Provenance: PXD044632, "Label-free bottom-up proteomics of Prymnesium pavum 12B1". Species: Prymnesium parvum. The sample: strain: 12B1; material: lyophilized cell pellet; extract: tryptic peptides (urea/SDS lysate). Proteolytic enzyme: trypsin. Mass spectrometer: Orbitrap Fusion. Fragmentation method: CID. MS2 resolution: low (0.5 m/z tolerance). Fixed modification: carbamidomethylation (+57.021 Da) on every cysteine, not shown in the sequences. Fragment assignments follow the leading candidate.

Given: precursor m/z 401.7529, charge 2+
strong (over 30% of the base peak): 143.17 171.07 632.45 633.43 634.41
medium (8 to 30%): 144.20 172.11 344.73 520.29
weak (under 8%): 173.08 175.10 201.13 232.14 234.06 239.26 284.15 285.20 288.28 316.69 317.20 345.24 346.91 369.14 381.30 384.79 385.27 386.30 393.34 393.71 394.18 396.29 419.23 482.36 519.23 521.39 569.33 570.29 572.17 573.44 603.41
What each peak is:
* 519.23 = y5
* 632.45 = y6
* 316.69 = y6++
* 171.07 = b2
* 284.15 = b3
* 385.27 = b4
* 569.33 = b6
* 143.17 = a2
Best match: AVITAISK
Estimated probability: 0.75
Close rivals: AVITALSK 0.20